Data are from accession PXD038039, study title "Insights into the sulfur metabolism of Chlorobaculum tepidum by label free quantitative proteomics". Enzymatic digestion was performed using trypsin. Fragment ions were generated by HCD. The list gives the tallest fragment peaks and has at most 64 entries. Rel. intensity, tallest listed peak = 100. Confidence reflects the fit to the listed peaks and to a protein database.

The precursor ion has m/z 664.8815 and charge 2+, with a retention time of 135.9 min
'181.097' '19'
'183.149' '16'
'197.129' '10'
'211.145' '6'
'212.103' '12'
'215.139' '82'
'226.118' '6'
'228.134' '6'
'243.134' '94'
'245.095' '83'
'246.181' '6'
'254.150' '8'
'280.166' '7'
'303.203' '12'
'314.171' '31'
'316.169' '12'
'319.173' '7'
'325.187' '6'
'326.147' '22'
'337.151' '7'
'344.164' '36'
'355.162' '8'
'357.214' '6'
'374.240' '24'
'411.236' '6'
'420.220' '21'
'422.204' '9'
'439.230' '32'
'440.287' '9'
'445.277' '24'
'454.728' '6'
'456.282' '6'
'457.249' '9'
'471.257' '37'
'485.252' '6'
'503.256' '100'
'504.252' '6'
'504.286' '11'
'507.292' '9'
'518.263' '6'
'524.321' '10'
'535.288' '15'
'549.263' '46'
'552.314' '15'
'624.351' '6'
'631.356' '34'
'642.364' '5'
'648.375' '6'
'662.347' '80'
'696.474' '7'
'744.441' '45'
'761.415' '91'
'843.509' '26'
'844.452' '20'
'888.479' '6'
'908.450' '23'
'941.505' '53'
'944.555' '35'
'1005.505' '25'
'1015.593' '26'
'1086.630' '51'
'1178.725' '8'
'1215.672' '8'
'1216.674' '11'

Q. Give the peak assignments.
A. 215.139 (a(2)), 228.134 (int AGV), 243.134 (b(2)), 246.181 (y(2)), 303.203 (y(3)), 314.171 (b(3)), 357.214 (y(4)-NH3), 374.240 (y(4)), 445.277 (y(5)), 631.356 (y(6)), 744.441 (y(7)), 843.509 (y(8)), 944.555 (y(9)), 1015.593 (y(10)), 1086.630 (y(11)), 1215.672 (y(12)), 1216.674 (y(12) iso1)

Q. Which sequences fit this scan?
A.
#1 IEAATVLWAAGVK (confidence 0.99)

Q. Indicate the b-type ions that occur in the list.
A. b2 and b3.